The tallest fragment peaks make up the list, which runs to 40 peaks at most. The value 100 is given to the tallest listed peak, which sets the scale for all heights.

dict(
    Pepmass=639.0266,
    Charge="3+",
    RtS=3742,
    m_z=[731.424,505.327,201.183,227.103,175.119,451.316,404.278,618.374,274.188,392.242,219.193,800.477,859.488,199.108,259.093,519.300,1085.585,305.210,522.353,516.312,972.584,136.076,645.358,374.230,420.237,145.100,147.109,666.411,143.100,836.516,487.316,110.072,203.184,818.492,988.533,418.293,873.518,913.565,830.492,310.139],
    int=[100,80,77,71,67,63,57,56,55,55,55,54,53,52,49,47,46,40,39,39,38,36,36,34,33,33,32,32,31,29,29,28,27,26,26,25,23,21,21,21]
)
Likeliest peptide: [iTRAQ8plex]-SLPEVPETIELEVR
Probability correct: 99%
PTMs: an iTRAQ 8-plex tag on the N-terminus; Elemental formula: C78[13C]7H143N20[15N]O28; Precursor mass error: -1.9 ppm; Matched intensity: 35%; Bond coverage: 10 of 13; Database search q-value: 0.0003; Protein: Basement membrane-specific heparan sulfate proteoglycan core protein (HSPG2, P98160); Neutral mass: 1914.058 Da
Fragment assignments: y1 175.119 | y2 274.188 | y4 516.312 | y5 645.358 | y7 859.488 | y8 988.533 | y9 1085.585 | b1 392.242 | b2 505.327 | b4 731.424 | b5 830.492 | b2-H2O 487.316

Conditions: Organism: Homo sapiens. Experimental condition: material: uterosacral ligament connective tissue. The proteins were cleaved with trypsin. MS used: Q Exactive.